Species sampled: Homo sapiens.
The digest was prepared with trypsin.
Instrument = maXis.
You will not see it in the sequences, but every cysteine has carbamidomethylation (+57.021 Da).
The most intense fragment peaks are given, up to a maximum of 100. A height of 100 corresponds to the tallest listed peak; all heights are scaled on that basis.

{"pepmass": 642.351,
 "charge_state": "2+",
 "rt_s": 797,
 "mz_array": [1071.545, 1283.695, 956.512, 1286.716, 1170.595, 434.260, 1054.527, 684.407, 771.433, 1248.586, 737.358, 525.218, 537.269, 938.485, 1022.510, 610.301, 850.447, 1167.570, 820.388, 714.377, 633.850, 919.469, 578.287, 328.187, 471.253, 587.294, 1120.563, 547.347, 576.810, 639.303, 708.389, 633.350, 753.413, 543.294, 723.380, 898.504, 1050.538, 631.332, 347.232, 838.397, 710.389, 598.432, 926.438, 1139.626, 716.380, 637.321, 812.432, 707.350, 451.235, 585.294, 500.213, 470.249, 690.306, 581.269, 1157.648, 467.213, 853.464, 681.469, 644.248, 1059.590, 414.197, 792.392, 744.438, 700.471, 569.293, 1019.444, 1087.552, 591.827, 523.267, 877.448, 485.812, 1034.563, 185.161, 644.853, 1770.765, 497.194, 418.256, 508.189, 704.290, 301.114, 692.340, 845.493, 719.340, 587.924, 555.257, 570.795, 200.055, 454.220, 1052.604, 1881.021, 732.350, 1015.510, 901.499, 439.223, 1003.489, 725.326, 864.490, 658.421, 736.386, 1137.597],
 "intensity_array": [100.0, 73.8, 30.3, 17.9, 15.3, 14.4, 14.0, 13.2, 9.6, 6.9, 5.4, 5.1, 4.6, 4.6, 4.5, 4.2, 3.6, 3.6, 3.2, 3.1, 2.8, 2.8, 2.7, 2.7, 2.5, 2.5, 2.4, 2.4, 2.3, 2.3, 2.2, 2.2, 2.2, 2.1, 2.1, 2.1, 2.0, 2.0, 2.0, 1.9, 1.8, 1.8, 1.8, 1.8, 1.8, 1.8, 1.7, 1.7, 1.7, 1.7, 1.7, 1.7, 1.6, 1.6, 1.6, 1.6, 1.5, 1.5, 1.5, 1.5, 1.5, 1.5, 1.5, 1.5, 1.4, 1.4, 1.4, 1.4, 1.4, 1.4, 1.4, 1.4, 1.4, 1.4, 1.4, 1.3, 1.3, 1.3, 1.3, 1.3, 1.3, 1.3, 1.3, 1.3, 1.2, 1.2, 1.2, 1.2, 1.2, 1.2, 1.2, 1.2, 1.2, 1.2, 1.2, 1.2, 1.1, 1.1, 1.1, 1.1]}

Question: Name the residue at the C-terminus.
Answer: Lysine [K].

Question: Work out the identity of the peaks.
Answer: 347.23 y3 +LSK; 434.26 y4 +S; 547.35 y5 +I; 684.41 y6 +H; 771.43 y7 +S; 956.51 y9 +GQ; 1071.55 y10 +N[Deamidated]; 1170.60 y11 +V; 328.19 b3 +LVN[Deamidated]; 737.36 b7; 850.45 b8 +I; 1050.54 b10 +SL; 1137.60 b11 +S; 569.29 b11++; 753.41 y7-H2O; 470.25 y9-NH3++; 1054.53 y10-NH3; 576.81 y11-H2O++; 719.34 b7-H2O; 919.47 b9-H2O; 1120.56 b11-NH3; 633.35 p-H2O++; 633.85 p-NH3++; 1283.70 p; 301.11 internal N[Deamidated]GQ

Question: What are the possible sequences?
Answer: LVN[Deamidated]GQSHISLSK (99%)

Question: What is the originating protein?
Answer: Complement C4-A (C4A, P0C0L4), residues 305 to 316; number of other genes with the same peptide: 1.

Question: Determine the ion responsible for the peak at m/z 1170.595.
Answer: The annotation at m/z 1170.595 is y11, which stands for the last 11 residues (VNGQSHISLSK), charge 1+.

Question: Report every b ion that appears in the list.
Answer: b3, b7, b8, b10 and b11.